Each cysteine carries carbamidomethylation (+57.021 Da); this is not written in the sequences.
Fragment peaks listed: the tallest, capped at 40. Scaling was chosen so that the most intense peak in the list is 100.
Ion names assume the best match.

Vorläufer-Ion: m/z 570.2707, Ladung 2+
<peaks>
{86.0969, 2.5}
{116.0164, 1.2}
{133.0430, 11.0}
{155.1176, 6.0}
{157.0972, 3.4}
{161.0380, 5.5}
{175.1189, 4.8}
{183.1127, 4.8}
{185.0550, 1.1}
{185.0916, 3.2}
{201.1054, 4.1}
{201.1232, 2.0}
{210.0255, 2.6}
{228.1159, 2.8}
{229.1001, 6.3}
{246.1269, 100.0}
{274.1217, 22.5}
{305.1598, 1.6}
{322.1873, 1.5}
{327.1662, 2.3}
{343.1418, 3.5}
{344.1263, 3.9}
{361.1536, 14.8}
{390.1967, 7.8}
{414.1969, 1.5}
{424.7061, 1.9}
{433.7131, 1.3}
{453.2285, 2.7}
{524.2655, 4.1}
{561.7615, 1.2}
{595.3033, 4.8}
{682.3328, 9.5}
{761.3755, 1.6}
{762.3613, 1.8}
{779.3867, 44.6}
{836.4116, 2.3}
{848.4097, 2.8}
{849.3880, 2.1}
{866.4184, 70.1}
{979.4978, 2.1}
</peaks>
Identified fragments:
  86.0969 immonium L/I
  133.0430 a1
  157.0972 int SP-CO
  175.1189 y1
  183.1127 int IS-H2O
  185.0916 int SP
  201.1232 int IS
  246.1269 a2
  274.1217 b2
  305.1598 y2-NH3
  322.1873 y2
  327.1662 int PSAA
  343.1418 b3-H2O
  361.1536 b3
  390.1967 y7^2+
  424.7061 y8-H2O^2+
  433.7131 y8^2+
  453.2285 y3
  524.2655 y4
  561.7615 parent-NH3^2+
  595.3033 y5
  682.3328 y6
  761.3755 y7-H2O
  762.3613 y7-NH3
  779.3867 y7
  848.4097 y8-H2O
  849.3880 y8-NH3
  866.4184 y8
  979.4978 y9
Possible sequences:
1) CISPSAAMFR - 99%
Mods: only the fixed ones
Elemental formula: C48H78N14O14S2
Error: +0.4 ppm
Backbone bonds with an ion: 9 of 9
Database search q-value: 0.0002
Precursor neutral mass: 1138.527 Da

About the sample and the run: For digestion, trypsin was used. Instrument | Q Exactive.